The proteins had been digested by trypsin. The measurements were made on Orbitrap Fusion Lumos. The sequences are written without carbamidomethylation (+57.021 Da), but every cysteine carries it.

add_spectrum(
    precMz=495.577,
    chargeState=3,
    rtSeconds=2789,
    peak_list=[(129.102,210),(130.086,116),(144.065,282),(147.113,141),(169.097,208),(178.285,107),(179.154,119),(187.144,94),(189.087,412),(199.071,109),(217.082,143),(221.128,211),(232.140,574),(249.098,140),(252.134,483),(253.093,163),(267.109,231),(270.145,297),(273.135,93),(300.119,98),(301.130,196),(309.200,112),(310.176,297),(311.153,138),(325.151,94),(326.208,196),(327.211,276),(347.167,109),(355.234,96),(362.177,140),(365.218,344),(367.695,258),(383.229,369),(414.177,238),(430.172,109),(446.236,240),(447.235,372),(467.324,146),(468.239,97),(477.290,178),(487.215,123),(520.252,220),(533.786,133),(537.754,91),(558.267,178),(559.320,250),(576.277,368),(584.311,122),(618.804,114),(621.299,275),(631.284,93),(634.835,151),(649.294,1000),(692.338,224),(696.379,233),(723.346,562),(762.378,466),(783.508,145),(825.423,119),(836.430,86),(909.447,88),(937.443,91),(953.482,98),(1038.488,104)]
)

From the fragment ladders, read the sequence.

Precursor neutral mass is 1483.709 Da (m/z 495.577, charge state 3+).

y series, read from the C-terminus, starting from water plus a proton (19.018):
y1 147.113: +128.095 = K
y2 310.176: +163.063 = Y
y3 447.235: +137.059 = H
y4 576.277: +129.042 = E
y5 723.346: +147.069 = F
y6 836.430: +113.084 = L/I
Remaining mass between the last y ion and MH+: 648.29 = an unassigned stretch

b ladder, starting at 1.007 for a proton, read from the N-terminus:
b(n) 520.252: +519.245 = an unassigned stretch
b(n) 649.294: +129.042 = E
b(n) 762.378: +113.084 = L/I
b(n) 909.447: +147.069 = F
b(n) 1038.488: +129.041 = E
Difference between MH+ less water and the last b ion: 428.22 = an unassigned stretch

That gives <gap 519.245>ELFEHYK; these steps do not settle the rest. Any L could be I.

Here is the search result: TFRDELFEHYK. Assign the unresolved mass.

The gap of 519.245 is TFRD, calculated 519.244.
Whole peptide: calculated 1483.710 Da, measured 1483.709.

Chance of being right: 99%
Fragment assignments: 129.10 y1-H2O; 130.09 y1-NH3; 147.11 y1; 221.13 a2; 310.18 y2; 325.15 b5²⁺; 362.18 y5²⁺; 414.18 internal FEH; 430.17 internal EHY; 447.24 y3; 520.25 b4; 558.27 y4-H2O; 576.28 y4; 618.80 y9²⁺; 621.30 a5; 631.28 b5-H2O; 649.29 b5; 692.34 y10²⁺; 723.35 y5; 762.38 b6; 836.43 y6; 909.45 b7; 1038.49 b8